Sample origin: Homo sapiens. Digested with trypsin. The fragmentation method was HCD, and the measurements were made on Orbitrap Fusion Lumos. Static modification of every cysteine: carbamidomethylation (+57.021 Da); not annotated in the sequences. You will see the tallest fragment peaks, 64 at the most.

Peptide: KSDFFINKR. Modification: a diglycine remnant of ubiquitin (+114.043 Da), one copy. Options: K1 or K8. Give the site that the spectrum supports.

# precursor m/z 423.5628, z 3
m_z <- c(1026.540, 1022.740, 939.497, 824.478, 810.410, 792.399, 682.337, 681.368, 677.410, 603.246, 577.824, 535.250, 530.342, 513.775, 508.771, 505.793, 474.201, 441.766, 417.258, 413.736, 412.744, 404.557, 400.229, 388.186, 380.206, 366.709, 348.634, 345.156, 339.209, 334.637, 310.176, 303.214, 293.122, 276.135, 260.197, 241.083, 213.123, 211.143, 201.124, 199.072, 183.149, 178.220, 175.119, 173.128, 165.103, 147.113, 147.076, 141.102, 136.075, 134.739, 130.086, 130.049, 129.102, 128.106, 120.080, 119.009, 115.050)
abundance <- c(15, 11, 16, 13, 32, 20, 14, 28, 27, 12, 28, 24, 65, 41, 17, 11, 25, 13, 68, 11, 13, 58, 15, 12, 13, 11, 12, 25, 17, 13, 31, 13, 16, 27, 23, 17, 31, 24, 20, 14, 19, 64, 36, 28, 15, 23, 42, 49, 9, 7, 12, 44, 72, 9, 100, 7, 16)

The modification is located at K1, i.e. K(gg)SDFFINKR. Evidence: y8++ at 513.775, y4 at 530.342 and y5 at 677.410. Fits K1. Does not fit K8.

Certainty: very strong
Marked peaks: 120.080: immonium F; 175.119: y1; 303.214: y2; 339.209: y5++; 400.229: y3-NH3; 412.744: y6++; 417.258: y3; 513.775: y8++; 530.342: y4; 677.410: y5; 824.478: y6; 1026.540: y8